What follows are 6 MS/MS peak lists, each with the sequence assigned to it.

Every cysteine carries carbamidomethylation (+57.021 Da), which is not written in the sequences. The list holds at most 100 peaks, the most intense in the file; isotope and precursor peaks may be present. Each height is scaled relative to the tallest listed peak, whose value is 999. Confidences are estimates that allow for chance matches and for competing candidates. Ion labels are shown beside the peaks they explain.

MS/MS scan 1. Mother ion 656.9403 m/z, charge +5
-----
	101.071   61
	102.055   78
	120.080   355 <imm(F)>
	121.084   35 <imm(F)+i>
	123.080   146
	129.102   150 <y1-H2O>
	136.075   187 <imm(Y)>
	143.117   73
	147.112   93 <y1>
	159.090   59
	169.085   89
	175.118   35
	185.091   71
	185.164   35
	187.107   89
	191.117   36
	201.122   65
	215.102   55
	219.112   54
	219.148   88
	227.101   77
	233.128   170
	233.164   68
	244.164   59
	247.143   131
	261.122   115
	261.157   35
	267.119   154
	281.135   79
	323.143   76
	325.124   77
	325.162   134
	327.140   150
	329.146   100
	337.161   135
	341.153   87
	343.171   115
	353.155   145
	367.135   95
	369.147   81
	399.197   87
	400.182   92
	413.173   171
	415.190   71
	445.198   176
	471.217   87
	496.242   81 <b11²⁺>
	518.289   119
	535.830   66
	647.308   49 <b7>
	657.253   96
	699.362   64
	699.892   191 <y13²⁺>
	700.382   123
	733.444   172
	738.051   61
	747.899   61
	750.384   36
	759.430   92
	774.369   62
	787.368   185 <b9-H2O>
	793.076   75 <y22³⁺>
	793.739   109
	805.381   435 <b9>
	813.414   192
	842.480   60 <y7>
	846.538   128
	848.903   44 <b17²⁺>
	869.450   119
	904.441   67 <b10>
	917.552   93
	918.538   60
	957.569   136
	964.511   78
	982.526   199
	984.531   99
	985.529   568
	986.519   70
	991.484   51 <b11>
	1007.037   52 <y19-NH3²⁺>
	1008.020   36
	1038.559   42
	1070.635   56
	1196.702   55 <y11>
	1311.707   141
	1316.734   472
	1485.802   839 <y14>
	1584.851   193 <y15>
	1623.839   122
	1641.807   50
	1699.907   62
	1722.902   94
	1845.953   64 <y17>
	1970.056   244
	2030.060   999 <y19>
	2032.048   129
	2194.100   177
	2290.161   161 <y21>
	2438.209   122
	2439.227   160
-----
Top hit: SYKGGPGSAVSPYPSFNVSSDVAALHKAIM(ox)VK, 90%
Molecular formula: C147H230N38O45S
Error: +1.6 ppm
Matched intensity: 34%
Cleavages seen: 12 of 31
Organism: Mus musculus

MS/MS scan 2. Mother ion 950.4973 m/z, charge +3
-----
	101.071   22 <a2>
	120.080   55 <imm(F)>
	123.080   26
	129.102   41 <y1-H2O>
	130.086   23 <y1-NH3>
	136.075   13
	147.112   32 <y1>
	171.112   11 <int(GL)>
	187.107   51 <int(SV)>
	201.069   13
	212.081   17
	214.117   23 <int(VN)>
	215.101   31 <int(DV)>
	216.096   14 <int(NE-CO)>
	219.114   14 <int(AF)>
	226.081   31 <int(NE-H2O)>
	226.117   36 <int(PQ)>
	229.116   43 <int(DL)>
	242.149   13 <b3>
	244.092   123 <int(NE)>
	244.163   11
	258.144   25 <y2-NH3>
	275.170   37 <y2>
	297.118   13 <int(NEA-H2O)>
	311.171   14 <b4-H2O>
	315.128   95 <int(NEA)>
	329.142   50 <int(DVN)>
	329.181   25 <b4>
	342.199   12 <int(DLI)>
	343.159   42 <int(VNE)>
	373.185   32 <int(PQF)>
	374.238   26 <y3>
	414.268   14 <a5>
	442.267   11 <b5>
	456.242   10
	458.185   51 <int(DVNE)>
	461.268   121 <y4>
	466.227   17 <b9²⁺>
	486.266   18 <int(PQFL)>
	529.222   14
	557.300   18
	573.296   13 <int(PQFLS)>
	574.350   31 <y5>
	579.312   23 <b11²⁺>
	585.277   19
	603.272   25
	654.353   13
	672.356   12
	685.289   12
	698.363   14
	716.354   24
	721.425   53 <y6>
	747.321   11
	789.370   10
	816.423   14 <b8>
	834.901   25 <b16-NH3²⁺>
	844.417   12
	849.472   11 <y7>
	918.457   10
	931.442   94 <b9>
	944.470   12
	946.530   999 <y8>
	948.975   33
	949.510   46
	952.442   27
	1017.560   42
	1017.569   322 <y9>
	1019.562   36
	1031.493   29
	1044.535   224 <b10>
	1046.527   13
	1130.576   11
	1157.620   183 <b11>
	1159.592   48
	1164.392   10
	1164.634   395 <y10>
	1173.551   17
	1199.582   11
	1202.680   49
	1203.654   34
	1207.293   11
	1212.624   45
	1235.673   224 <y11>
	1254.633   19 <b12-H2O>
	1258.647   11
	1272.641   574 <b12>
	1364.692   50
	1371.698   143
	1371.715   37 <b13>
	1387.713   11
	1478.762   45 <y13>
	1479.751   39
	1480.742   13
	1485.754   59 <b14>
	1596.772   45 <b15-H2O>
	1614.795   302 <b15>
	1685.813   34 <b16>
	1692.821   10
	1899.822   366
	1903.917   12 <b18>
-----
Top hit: AGLSLKDMDLIDVNEAFAPQFLSVQK, 99%
Molecular formula: C128H205N31O40S
Error: +0.7 ppm
Matched intensity: 78%
Cleavages seen: 21 of 25
Organism: Mus musculus

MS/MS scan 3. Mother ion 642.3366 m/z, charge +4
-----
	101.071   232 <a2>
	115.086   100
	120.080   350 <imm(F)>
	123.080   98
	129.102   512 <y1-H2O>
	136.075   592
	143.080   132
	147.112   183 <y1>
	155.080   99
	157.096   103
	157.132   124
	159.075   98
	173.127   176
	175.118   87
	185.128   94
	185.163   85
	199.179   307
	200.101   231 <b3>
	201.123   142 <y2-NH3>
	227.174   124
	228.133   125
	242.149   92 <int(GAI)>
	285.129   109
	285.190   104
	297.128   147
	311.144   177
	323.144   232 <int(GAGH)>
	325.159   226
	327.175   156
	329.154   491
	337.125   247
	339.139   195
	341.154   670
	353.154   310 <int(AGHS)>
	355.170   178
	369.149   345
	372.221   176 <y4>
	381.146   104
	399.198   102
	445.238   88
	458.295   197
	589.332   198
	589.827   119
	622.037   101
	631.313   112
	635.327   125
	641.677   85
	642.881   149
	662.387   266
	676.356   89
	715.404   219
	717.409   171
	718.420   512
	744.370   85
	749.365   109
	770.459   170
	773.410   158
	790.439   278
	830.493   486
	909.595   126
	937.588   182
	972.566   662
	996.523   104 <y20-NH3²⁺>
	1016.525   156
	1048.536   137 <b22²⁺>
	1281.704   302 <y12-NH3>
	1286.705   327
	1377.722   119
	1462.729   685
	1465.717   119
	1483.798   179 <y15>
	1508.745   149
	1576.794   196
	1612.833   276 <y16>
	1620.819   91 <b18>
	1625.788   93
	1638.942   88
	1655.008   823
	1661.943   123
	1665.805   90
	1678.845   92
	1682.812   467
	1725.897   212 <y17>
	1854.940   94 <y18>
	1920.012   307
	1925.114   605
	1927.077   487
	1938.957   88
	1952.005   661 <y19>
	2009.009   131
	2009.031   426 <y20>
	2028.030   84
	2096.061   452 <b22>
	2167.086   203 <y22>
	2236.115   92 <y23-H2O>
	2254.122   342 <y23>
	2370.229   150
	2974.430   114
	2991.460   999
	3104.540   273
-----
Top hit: AGAISASGPELEGAGHSKFQVTVPGAK, 99%
Molecular formula: C112H180N32O37
Error: -0.6 ppm
Matched intensity: 26%
Cleavages seen: 13 of 26
Organism: Mus musculus

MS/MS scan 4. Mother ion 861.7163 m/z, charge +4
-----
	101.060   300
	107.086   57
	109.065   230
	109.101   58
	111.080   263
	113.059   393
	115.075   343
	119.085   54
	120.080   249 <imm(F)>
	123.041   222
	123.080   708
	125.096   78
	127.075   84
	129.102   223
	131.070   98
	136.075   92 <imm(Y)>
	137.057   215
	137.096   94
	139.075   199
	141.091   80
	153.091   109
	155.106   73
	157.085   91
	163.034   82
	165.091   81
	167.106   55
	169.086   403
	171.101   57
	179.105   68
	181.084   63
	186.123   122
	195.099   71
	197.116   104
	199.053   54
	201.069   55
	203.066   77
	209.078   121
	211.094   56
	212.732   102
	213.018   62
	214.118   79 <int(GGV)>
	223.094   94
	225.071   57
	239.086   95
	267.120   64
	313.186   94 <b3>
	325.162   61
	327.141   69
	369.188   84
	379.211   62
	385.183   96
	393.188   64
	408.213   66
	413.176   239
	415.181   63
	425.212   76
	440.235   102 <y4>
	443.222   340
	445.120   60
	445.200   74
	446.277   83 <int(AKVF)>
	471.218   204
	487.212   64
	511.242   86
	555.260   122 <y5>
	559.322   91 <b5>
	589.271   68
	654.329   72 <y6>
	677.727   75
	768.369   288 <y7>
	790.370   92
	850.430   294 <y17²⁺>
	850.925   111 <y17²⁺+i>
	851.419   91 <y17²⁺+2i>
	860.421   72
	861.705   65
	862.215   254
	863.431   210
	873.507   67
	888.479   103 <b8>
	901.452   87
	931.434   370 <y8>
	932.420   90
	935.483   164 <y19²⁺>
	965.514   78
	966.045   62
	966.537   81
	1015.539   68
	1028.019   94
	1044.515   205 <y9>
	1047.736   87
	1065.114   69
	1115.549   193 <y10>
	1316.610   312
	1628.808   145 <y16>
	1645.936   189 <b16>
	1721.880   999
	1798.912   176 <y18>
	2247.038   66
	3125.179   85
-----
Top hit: (ac)-AAKVFESIGKFGLALAVAGGVVNSALYNVDAGHR, 85% / anything else, 15%
Molecular formula: C156H247N43O45
Error: -0.0 ppm
Matched intensity: 24%
Cleavages seen: 14 of 33

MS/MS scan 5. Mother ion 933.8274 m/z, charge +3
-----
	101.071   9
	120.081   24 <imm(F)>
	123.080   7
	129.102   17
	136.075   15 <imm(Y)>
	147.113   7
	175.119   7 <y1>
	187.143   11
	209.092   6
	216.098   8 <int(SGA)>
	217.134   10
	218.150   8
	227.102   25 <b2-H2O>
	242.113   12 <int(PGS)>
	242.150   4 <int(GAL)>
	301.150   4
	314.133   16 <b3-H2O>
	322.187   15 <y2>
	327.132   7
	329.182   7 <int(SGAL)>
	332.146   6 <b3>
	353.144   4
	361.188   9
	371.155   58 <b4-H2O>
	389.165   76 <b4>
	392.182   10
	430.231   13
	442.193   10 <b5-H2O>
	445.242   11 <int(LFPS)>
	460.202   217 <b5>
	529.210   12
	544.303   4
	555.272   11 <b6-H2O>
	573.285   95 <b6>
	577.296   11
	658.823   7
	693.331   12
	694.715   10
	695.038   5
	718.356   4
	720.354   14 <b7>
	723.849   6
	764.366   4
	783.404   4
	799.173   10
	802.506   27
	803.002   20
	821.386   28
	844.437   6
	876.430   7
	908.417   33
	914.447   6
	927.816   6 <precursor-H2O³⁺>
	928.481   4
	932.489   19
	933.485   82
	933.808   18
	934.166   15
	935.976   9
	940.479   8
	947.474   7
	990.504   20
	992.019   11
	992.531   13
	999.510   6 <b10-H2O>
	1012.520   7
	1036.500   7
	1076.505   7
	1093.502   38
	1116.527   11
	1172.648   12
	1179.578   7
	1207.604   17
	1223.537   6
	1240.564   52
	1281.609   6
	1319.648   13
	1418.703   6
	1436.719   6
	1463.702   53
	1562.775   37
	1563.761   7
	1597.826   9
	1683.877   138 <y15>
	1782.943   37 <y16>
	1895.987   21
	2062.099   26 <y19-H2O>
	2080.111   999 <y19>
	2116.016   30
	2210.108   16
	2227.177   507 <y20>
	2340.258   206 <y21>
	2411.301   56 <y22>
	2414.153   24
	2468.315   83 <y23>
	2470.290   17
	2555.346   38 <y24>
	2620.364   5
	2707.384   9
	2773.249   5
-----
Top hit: (ac)-TTSGALFPSLVPGSRGSSTKYLVEFR, 90%
Molecular formula: C126H199N33O39
Error: +0.0 ppm
Matched intensity: 74%
Cleavages seen: 10 of 25

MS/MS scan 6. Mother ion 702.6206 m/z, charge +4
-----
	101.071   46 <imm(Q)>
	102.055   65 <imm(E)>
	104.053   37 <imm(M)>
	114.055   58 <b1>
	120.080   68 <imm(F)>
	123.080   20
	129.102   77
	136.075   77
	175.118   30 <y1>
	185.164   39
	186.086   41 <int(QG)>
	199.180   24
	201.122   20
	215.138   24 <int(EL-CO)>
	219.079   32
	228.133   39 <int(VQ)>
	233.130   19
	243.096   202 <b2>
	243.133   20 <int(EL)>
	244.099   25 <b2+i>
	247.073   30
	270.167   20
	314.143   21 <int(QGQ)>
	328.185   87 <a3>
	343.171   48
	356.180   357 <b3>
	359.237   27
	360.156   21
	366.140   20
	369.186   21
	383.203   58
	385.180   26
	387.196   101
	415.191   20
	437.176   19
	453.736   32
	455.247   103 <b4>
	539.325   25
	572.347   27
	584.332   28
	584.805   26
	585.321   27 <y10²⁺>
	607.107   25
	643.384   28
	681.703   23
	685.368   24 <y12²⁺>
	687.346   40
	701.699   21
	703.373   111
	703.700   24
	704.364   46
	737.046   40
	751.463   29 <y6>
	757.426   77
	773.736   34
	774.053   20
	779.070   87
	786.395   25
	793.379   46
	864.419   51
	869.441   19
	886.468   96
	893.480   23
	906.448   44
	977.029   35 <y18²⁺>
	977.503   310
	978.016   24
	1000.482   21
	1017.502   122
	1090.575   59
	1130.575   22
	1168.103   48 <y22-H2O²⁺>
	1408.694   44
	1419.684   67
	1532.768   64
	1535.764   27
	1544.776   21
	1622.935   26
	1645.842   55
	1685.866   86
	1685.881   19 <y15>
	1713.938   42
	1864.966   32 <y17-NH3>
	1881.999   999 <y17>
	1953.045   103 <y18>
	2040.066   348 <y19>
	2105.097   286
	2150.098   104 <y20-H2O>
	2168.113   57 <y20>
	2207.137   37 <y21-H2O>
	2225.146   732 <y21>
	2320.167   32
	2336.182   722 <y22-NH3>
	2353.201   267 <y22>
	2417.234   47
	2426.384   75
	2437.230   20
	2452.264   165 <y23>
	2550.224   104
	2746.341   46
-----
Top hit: (ac)-AELVQGQSAPVGMKAEGFVDALHRVR, 99%
Molecular formula: C122H199N37O37S
Error: -0.5 ppm
Matched intensity: 60%
Cleavages seen: 14 of 25

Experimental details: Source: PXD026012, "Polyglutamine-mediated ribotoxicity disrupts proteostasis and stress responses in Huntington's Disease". Organisms in this study: Homo sapiens and Mus musculus. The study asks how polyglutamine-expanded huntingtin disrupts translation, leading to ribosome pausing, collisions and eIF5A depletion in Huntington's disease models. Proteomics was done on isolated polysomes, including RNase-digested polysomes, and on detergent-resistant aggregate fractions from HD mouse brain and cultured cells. The proteins had been digested by trypsin. Processing: isotope clusters collapsed and converted to charge 1; other peaks left as measured.